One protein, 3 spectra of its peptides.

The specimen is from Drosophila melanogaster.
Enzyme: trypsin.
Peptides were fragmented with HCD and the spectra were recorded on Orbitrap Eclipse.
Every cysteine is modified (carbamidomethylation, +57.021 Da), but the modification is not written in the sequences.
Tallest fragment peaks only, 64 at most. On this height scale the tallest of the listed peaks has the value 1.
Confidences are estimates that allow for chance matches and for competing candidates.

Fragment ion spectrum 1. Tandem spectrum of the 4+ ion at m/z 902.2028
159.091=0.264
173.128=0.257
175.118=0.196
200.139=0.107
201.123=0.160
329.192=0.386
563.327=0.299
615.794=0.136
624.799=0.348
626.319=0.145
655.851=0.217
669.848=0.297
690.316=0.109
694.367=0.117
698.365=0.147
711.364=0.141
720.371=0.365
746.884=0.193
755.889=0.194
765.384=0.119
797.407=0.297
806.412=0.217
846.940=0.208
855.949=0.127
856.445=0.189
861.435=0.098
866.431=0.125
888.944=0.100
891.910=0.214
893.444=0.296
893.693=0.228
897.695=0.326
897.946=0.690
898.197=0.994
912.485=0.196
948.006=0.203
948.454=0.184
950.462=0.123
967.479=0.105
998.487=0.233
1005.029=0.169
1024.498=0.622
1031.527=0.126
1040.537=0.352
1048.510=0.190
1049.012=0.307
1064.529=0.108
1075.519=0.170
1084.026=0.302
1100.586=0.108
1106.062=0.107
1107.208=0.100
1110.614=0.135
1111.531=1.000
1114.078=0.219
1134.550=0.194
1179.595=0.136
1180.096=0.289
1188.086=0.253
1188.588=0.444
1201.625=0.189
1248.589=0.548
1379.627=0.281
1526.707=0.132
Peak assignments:
ion	m/z
internal SI-CO	173.13
y1	175.12
internal SI	201.12
y4	563.33
y11-H2O++	615.79
y11++	624.80
b12++	669.85
y12++	690.32
b13-H2O++	711.36
b13++	720.37
b14-H2O++	746.88
b14++	755.89
y6	765.38
b15-H2O++	797.41
b15++	806.41
b16-H2O++	846.94
b16++	855.95
b16++ isotope	856.45
b24+++	861.44
y7	866.43
y16++	891.91
parent-H2O++++	897.70
parent-NH3++++	897.95
parent-NH3++++ isotope	898.20
b17++	912.49
b18++	948.01
y17++	948.45
y8-NH3	950.46
y8	967.48
b19++	1005.03
y9	1024.50
b20++	1040.54
y19++	1048.51
y19++ isotope	1049.01
y20-NH3++	1075.52
y20++	1084.03
y30+++	1107.21
y10	1111.53
b21++	1114.08
y21++	1134.55
b22++	1179.60
b22++ isotope	1180.10
b11	1201.63
y11	1248.59
y12	1379.63
y13	1526.71
Top candidate: GTKEAVRVSICHTATVIANAFMHSGTTSDQFLR (almost certain, 99%)

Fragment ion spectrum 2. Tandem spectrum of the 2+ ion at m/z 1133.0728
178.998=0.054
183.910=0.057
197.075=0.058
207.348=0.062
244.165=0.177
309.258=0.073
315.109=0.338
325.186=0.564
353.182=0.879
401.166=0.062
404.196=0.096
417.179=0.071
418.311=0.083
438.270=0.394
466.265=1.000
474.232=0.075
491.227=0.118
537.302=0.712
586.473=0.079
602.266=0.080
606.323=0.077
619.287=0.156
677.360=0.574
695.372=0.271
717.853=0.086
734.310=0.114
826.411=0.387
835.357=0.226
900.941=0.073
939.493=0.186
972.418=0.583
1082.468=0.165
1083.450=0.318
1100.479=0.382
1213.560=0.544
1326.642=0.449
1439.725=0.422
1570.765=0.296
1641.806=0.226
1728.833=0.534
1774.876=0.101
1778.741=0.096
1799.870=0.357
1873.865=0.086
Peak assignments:
ion	m/z
y2	244.17
a4	325.19
b4	353.18
y3	404.20
a5	438.27
b5	466.27
y4	491.23
b6	537.30
b7-H2O	606.32
y5	619.29
b8-H2O	677.36
b8	695.37
y6	734.31
b9	826.41
y7	835.36
b10	939.49
y8	972.42
y9-H2O	1082.47
y9-NH3	1083.45
y9	1100.48
y10	1213.56
y11	1326.64
y12	1439.73
y13	1570.77
y14	1641.81
y15	1728.83
y16	1799.87
Top candidate: (pyro)-QGALIASAMILIQHTDQSCPK (almost certain, 99%)

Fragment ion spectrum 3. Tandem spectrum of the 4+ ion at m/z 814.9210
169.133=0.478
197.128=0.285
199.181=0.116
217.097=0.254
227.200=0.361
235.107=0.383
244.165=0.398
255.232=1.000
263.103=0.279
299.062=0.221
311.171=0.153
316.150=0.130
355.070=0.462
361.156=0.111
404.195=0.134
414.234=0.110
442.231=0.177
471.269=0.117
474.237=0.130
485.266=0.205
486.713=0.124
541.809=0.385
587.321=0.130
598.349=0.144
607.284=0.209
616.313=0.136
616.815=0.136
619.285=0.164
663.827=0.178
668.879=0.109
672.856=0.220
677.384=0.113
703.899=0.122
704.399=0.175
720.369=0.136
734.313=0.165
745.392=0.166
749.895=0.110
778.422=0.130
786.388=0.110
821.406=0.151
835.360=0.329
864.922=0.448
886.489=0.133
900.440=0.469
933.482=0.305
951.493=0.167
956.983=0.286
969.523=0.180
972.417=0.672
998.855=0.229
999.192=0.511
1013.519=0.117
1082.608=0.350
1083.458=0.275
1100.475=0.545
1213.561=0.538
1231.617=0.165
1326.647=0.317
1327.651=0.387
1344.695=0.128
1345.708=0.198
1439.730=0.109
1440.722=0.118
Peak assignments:
ion	m/z
internal PV-CO	169.13
internal PV	197.13
a2	235.11
y2	244.17
b2	263.10
internal PVN	311.17
internal ASAM	361.16
y3	404.20
y8++	486.71
y10++	607.28
b11++	616.31
b11++ isotope	616.82
y5	619.29
y11++	663.83
b12++	672.86
y12++	720.37
y6	734.31
y14++	821.41
y7	835.36
y15++	864.92
y16++	900.44
y25+++	933.48
y17++	956.98
y8	972.42
y27+++	998.86
y27+++ isotope	999.19
y18++	1013.52
y9-NH3	1083.46
y9	1100.48
y10	1213.56
b11	1231.62
y11	1326.65
y11 isotope	1327.65
b12	1344.70
b12 isotope	1345.71
y12	1439.73
y12 isotope	1440.72
Top candidate: FDPVNFVRQGALIASAMILIQHTDQSCPK (almost certain, 99%)

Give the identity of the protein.
26S proteasome non-ATPase regulatory subunit 1 (Rpn2, Q9V3P6).

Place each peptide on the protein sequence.
GTKEAVRVSICHTATVIANAFMHSGTTSDQFLR (370-402), FDPVNFVRQGALIASAMILIQHTDQSCPK (693-721), QGALIASAMILIQHTDQSCPK (701-721).

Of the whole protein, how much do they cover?
Residue count: 62 covered of 1020 total (6%).